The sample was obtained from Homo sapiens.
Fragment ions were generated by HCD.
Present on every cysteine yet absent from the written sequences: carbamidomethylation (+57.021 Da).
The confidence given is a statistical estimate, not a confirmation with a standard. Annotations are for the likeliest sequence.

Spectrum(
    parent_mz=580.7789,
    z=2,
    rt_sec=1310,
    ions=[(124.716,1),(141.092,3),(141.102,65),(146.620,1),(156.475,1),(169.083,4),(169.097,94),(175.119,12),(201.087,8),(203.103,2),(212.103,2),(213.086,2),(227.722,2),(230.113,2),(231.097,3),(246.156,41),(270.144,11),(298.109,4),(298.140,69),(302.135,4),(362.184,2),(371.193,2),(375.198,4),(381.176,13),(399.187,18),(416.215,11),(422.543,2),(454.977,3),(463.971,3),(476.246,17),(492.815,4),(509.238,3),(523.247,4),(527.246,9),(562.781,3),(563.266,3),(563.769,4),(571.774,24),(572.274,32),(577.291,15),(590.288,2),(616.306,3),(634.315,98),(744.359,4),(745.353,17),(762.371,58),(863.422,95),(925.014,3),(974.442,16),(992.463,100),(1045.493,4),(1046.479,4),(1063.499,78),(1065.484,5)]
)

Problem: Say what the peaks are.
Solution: 175.119: y1, 246.156: y2, 375.198: y3, 476.246: y4, 577.291: y5, 634.315: y6, 762.371: y7, 863.422: y8, 992.463: y9, 1063.499: y10, 169.097: b2, 298.140: b3, 399.187: b4, 527.246: b5, 616.306: y6-H2O, 744.359: y7-H2O, 745.353: y7-NH3, 1045.493: y10-H2O, 1046.479: y10-NH3, 523.247: y10-H2O^2+, 381.176: b4-H2O, 509.238: b5-H2O, 141.102: a2, 270.144: a3, 371.193: a4, 571.774: precursor-H2O^2+, 201.087: int. AE, 203.103: int. TT, 212.103: int. TQ-H2O, 213.086: int. ET-H2O, 230.113: int. TQ, 231.097: int. ET, 302.135: int. AET, 572.274: precursor-H2O^2+ iso1

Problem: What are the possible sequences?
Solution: PAETQGTTEAR, near certain, 99%

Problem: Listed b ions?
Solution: b2, b3, b4 and b5.